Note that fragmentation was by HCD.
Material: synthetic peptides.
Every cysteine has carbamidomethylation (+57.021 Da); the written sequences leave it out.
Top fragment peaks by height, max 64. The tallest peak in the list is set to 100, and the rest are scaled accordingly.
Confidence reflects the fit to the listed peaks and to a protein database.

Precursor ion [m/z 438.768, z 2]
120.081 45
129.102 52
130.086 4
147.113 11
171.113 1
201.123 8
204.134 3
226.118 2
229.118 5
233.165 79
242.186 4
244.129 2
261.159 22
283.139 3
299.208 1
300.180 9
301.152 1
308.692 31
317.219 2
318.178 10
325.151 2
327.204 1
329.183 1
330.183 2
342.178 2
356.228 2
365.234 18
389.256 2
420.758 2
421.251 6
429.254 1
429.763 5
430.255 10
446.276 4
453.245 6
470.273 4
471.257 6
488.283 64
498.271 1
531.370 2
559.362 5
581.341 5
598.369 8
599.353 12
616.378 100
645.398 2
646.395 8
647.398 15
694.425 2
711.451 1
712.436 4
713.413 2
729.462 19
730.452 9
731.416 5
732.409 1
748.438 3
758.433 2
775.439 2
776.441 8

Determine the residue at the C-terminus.
Lysine (K)

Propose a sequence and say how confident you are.
FLKGLGNK, 99%

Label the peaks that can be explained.
120.081 imm F; 129.102 y1-H2O; 130.086 y1-NH3; 147.113 y1; 171.113 int(GL); 233.165 a2; 242.186 int(LK); 244.129 y2-NH3; 261.159 b2; 299.208 int(LKG); 300.180 b6-NH3++; 301.152 y3-NH3; 308.692 b6++; 318.178 y3; 342.178 int(GLGN); 356.228 int(KGLG); 365.234 y7++; 389.256 b3; 429.254 b4-NH3; 429.763 prec-H2O++; 430.255 prec-NH3++; 446.276 b4; 471.257 y5-NH3; 488.283 y5; 559.362 b5; 598.369 b6-H2O; 599.353 b6-NH3; 616.378 b6; 712.436 y7-NH3; 729.462 y7

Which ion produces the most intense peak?
m/z 616.378 is identified as b6, representing the first 6 residues (FLKGLG), charge 1+.